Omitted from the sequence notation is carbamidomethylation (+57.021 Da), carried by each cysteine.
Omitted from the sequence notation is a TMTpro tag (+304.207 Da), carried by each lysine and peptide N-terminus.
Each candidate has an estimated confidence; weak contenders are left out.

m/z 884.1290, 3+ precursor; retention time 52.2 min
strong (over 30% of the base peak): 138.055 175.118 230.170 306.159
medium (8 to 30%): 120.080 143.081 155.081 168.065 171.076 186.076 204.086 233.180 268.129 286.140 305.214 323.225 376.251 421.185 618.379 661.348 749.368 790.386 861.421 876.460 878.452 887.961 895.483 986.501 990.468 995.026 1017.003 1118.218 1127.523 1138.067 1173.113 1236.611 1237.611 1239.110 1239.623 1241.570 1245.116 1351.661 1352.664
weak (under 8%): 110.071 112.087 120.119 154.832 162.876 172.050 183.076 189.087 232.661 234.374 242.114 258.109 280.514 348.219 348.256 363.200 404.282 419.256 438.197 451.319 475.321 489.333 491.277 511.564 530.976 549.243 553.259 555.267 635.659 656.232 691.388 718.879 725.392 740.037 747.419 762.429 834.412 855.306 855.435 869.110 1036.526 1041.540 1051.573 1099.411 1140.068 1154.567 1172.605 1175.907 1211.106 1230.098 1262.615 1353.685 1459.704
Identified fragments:
175.118: y1
306.159: y2
421.185: y3
549.243: y4
790.386: y6
861.421: y7
990.468: y8
1127.523: y9
1241.570: y10
887.961: y12++
1017.003: y14++
1138.067: y16++
376.251: b1
489.333: b2
618.379: b3
747.419: b4
876.460: b5
762.429: b8++
895.483: b10++
995.026: b12++
1051.573: b13++
1173.113: b15++
348.256: a1
878.452: precursor-NH3+++
110.071: immonium H
112.087: immonium R-NH3
305.214: tag ion
Best match: ALEEETKNHEAQIQDMR - high, 99%
Molecular formula: C99[13C]14H186N28[15N]4O38S; Monoisotopic mass: 2649.3678 Da; Error: -1.0 ppm; Share of listed intensity explained: 41%; Bonds covered: 15 of 16; Protein: Myosin-10 (MYH10, P35580); Measured neutral mass: 2649.365 Da

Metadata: The sample comes from Homo sapiens. The peptides result from digestion with trypsin. Run on Orbitrap Exploris 480, fragmented with HCD.